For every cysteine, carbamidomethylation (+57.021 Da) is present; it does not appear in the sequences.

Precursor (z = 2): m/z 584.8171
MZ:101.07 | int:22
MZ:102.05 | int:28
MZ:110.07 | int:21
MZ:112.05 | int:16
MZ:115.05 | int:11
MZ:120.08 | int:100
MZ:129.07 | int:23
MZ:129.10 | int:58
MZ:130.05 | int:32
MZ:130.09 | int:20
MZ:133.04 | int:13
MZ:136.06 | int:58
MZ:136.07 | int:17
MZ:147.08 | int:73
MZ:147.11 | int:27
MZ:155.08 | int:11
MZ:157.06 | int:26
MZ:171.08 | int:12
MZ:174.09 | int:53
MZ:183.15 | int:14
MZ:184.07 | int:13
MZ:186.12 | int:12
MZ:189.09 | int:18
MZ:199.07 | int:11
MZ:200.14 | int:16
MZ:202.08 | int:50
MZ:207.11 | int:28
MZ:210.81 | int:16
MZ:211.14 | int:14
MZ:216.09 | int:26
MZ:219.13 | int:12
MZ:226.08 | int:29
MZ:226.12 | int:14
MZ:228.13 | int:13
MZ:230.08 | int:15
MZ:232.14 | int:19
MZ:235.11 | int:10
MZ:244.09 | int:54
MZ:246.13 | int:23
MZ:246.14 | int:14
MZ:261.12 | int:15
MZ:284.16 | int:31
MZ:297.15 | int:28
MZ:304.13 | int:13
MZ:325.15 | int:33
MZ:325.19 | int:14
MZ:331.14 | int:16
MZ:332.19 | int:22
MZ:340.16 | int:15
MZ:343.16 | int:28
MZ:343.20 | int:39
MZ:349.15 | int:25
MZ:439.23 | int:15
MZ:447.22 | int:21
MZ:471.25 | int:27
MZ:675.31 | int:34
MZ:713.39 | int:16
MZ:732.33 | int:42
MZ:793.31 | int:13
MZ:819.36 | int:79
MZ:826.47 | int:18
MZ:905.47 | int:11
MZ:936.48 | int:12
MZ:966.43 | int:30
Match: ENVLKPQNVQ (0.99)
Mods: none
Elemental formula: C50H85N15O17
Calculated mass: 1167.6248 Da
Precursor mass error: -4.4 ppm
Explained intensity: 29%
Cleavages seen: 5 of 9
Termini: one end was not made by the enzyme
Residues whose order the peaks leave open: E1-N2, K5-N8
Peak annotations: y1 (147.08), y2 (246.14), y6 (713.39), y7 (826.47), b2 (244.09), b3 (343.16), y1-H2O (129.07), y1-NH3 (130.05), y2-H2O (228.13), b2-H2O (226.08), b3-H2O (325.15), b5-NH3++ (284.16), b6-H2O++ (332.19), b8-H2O (905.47), a1 (102.05), int(PQN) (340.16), int(PQNV) (439.23), imm. Q (101.07)

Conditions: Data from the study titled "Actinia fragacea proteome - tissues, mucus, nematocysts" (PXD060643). Sample: Actinia fragacea. Conditions of this sample: extract: SDT buffer protein extract, trypsin digest. Peptides were produced with trypsin as the protease. Spectra were acquired by HCD fragmentation; the instrument was Q Exactive HF.